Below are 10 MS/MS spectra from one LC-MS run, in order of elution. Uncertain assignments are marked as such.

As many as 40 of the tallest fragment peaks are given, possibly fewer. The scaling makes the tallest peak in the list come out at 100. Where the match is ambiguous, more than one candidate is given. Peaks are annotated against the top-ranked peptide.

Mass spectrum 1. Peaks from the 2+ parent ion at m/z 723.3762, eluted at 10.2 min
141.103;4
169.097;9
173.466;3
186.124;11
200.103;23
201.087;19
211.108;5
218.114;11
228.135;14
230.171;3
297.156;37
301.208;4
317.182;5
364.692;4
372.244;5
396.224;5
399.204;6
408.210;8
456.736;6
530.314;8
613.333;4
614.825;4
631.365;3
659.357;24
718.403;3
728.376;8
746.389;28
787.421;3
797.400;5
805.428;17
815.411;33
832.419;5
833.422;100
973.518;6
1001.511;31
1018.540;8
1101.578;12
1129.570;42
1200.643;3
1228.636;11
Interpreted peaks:
ion	m/z
internal PA-CO	141.10
internal PA	169.10
y2-H2O	200.10
y2-NH3	201.09
y2	218.11
internal QV	228.14
whole tag	230.17
internal PAQ	297.16
b1	301.21
y3	317.18
b2	372.24
internal PAQV	396.22
b4	530.31
y6	613.33
a5	631.37
b5	659.36
b6-H2O	728.38
b6	746.39
a7	805.43
b7-H2O	815.41
b7	833.42
a9	973.52
b9	1001.51
a10	1101.58
b10	1129.57
a11	1200.64
b11	1228.64
Best hit: [TMT6plex]-AAGTESSPAQVQA
Reliability: high
Modified residues: a TMT 6/10/11-plex tag on the N-terminus
Calculated monoisotopic mass: 1444.7361 Da
Bond coverage: 9 of 12
Measured neutral mass: 1444.738 Da

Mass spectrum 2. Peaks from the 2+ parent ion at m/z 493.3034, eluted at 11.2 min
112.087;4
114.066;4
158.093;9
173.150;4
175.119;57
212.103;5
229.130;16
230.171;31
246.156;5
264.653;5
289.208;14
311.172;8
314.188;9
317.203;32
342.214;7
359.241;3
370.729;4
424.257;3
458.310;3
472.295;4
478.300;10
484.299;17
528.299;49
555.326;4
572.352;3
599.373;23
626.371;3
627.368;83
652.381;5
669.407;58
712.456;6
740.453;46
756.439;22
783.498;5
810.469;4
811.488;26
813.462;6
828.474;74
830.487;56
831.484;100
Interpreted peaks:
ion	m/z
imm(R-NH3)	112.09
y1-NH3	158.09
y1	175.12
internal PN	212.10
y2-NH3	229.13
whole tag	230.17
y2	246.16
a1	289.21
internal PNV	311.17
b1	317.20
y3-NH3	342.21
y3	359.24
internal PNVL	424.26
y4	458.31
precursor-H2O 2+	484.30
b3	528.30
y5-NH3	555.33
y5	572.35
a4	599.37
b4	627.37
y6-NH3	652.38
y6	669.41
a5	712.46
b5	740.45
a6	783.50
b6	811.49
Best hit: [TMT6plex]-SPNVLAR
Reliability: high
Modified residues: a TMT 6/10/11-plex tag on the N-terminus
Calculated monoisotopic mass: 984.5919 Da
Bond coverage: 6 of 6
Measured neutral mass: 984.592 Da

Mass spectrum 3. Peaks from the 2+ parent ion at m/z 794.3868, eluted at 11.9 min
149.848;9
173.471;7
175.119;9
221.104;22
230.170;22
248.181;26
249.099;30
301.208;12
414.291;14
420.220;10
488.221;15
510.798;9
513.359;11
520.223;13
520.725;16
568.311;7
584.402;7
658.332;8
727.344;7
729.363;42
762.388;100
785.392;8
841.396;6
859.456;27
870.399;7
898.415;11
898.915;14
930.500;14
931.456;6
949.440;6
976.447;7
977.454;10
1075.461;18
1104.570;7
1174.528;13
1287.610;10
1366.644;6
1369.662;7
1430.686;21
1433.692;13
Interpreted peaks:
ion	m/z
y1	175.12
whole tag	230.17
y4	420.22
precursor-CH4SO 2+	762.39
precursor-H2O 2+	785.39
Best hit: [TMT6plex]-LNYSM[Oxidation]AGADTSGR
Reliability: low
Measured neutral mass: 1586.759 Da

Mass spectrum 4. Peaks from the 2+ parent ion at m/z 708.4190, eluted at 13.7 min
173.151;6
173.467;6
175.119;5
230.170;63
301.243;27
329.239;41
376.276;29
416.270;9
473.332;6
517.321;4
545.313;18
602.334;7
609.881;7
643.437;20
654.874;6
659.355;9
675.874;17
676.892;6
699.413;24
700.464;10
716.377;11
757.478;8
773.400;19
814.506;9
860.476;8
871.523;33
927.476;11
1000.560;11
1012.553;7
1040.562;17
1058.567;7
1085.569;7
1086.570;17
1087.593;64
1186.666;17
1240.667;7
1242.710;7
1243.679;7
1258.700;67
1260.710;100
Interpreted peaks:
ion	m/z
whole tag	230.17
a1	301.24
b1	329.24
y1	376.28
b2	416.27
a3	517.32
b3	545.31
b4	602.33
y4	643.44
b5	659.36
precursor-H2O 2+	699.41
b6	716.38
y6	757.48
b7	773.40
y7	814.51
y8	871.52
b9	927.48
y9	1000.56
b10	1040.56
y10	1087.59
Best hit: [TMT6plex]-VSEGGGGPGLK[TMT6plex]
Reliability: high
Modified residues: a TMT 6/10/11-plex tag on the N-terminus and a TMT 6/10/11-plex tag on K11
Calculated monoisotopic mass: 1414.8186 Da
Bond coverage: 9 of 10
Measured neutral mass: 1414.823 Da

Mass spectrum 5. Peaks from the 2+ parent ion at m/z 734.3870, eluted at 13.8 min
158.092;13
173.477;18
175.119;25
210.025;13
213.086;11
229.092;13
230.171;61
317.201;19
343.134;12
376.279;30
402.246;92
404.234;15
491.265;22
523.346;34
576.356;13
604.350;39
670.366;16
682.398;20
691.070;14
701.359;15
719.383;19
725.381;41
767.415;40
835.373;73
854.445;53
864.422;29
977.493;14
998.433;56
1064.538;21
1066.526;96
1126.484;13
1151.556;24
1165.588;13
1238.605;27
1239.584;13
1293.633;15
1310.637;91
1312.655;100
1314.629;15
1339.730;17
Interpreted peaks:
ion	m/z
y1-NH3	158.09
y1	175.12
internal PD	213.09
whole tag	230.17
b1	317.20
y4	402.25
b2	404.23
b3	491.27
a4	576.36
b4	604.35
y7	701.36
precursor-H2O 2+	725.38
b5	767.42
b6	854.45
y8	864.42
y9	977.49
y10	1064.54
b8	1066.53
y11	1151.56
b9	1165.59
Best hit: [TMT6plex]-SSSIYSPDVAGR
Reliability: high
Modified residues: a TMT 6/10/11-plex tag on the N-terminus
Calculated monoisotopic mass: 1466.7568 Da
Bond coverage: 9 of 11
Measured neutral mass: 1466.759 Da

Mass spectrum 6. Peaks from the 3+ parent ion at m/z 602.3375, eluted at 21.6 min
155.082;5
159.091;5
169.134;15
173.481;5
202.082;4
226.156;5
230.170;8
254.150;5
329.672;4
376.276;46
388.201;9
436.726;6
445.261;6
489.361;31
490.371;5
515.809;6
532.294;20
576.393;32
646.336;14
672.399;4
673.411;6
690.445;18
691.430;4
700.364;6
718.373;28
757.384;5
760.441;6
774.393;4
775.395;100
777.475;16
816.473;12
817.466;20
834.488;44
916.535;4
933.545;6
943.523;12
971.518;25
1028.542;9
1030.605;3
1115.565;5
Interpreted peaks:
ion	m/z
internal GP	155.08
imm(W)	159.09
internal SN	202.08
whole tag	230.17
internal GPV	254.15
y1	376.28
b2	445.26
y2	489.36
y8 2+	515.81
b3	532.29
y3	576.39
y4-NH3	673.41
b4-H2O	700.36
b4	718.37
b5-H2O	757.38
y5-NH3	760.44
b5	775.40
y5	777.48
y6-H2O	816.47
y6-NH3	817.47
y6	834.49
y7-NH3	916.54
a7	943.52
b7	971.52
b8	1028.54
y8	1030.61
b9	1115.57
Best hit: [TMT6plex]-SQSWGPVGSNSLK[TMT6plex]
Reliability: high
Modified residues: a TMT 6/10/11-plex tag on the N-terminus and a TMT 6/10/11-plex tag on K13
Calculated monoisotopic mass: 1803.9885 Da
Bond coverage: 10 of 12
Measured neutral mass: 1803.991 Da

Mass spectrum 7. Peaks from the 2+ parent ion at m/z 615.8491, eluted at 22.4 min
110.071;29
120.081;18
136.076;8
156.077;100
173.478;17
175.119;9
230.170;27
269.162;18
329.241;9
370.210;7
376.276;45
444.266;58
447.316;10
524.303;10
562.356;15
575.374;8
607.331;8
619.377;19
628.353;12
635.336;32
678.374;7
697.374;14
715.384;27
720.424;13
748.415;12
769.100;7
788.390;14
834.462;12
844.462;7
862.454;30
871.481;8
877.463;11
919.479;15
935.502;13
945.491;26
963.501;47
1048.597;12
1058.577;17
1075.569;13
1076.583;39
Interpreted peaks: no ion series assigned
Best hit: no confident match
Measured neutral mass: 1229.684 Da

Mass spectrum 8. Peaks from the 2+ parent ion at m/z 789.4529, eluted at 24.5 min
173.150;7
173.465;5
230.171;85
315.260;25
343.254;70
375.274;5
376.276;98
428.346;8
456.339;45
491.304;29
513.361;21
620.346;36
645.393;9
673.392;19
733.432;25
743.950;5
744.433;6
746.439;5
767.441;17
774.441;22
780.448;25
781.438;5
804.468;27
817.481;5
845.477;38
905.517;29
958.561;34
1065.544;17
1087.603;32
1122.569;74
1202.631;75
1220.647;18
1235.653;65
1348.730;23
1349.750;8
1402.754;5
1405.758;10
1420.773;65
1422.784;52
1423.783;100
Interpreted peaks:
ion	m/z
whole tag	230.17
a1	315.26
b1	343.25
y1	376.28
a2	428.35
b2	456.34
y2	491.30
b3	513.36
y3	620.35
a4	645.39
b4	673.39
y4	733.43
a5	746.44
b5	774.44
precursor-H2O 2+	780.45
y5	804.47
a6	817.48
b6	845.48
y6	905.52
b7	958.56
y7	1065.54
b8	1087.60
y8	1122.57
b9	1202.63
y9	1235.65
Best hit: [TMT6plex]-LLGC[Carbamidomethyl]TAIEDK[TMT6plex]
Reliability: high
Modified residues: a TMT 6/10/11-plex tag on the N-terminus, carbamidomethylation on C4 and a TMT 6/10/11-plex tag on K10
Calculated monoisotopic mass: 1576.8900 Da
Bond coverage: 9 of 9
Measured neutral mass: 1576.891 Da

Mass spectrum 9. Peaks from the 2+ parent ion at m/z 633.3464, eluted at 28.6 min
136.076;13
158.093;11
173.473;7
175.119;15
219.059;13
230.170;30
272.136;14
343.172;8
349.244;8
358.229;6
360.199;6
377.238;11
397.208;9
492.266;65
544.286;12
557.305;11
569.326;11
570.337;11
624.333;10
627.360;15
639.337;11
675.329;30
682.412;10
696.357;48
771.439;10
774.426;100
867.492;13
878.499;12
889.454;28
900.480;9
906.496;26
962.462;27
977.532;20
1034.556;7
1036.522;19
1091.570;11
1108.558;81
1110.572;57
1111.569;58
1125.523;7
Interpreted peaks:
ion	m/z
y1-NH3	158.09
y1	175.12
whole tag	230.17
y3-NH3	272.14
y4-NH3	343.17
a1	349.24
y4	360.20
b1	377.24
b2	492.27
y6	570.34
y7	627.36
b3	639.34
b4	696.36
y8	774.43
a6	878.50
y9	889.45
b6	906.50
b7	977.53
b8	1034.56
b9	1091.57
Best hit: [TMT6plex]-FDFGPLAGGR
Reliability: high
Modified residues: a TMT 6/10/11-plex tag on the N-terminus
Calculated monoisotopic mass: 1264.6767 Da
Bond coverage: 8 of 9
Measured neutral mass: 1264.678 Da

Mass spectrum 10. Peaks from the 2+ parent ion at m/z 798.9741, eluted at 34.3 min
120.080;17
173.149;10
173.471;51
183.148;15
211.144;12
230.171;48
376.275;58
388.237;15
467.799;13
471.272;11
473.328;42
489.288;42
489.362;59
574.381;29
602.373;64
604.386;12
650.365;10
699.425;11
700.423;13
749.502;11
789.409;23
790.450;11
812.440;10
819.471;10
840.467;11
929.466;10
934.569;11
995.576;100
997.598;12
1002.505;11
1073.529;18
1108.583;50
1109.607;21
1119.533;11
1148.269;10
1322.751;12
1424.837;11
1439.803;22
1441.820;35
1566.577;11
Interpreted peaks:
ion	m/z
imm(F)	120.08
internal IP-CO	183.15
internal IP	211.14
whole tag	230.17
y1	376.28
b2	388.24
b3-H2O	471.27
b3	489.29
y2	489.36
b4	602.37
y3	604.39
b5	699.43
y6	995.58
b8	1108.58
Best hit: [TMT6plex]-TGTIPFFDIK[TMT6plex]
Reliability: fairly high
Modified residues: a TMT 6/10/11-plex tag on the N-terminus and a TMT 6/10/11-plex tag on K10
Calculated monoisotopic mass: 1595.9329 Da
Bond coverage: 7 of 9
Measured neutral mass: 1595.934 Da

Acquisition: The sample was taken from Chlamydomonas reinhardtii. Proteins were proteolysed with trypsin. Instrument: Orbitrap Fusion, HCD.